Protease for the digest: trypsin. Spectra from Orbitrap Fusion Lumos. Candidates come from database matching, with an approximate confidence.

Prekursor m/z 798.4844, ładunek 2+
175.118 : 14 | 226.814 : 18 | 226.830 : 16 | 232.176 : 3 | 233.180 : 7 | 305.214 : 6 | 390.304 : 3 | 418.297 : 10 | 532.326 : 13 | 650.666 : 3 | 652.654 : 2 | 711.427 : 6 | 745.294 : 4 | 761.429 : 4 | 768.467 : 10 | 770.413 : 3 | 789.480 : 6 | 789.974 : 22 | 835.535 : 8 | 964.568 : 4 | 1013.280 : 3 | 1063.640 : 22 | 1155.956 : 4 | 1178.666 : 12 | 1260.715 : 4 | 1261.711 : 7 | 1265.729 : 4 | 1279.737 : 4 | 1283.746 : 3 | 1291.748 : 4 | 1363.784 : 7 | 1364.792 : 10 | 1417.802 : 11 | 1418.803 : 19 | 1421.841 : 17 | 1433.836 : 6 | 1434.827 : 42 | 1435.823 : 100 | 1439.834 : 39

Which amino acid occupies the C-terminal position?
R = arginine.

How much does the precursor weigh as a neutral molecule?
The value is 1594.954 Da, the product of (m/z − 1.00728) and 2.

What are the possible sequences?
1. (+304.21)-LDVEIK(+304.21)DR	98%

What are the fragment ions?
175.118 (y1), 835.535 (y4), 964.568 (y5), 1063.640 (y6), 532.326 (y6^2), 1178.666 (y7), 418.297 (b1), 761.429 (b4), 1421.841 (b7), 711.427 (b7^2), 390.304 (a1), 789.480 (prec-H2O^2), 789.974 (prec-NH3^2), 305.214 (cleaved tag)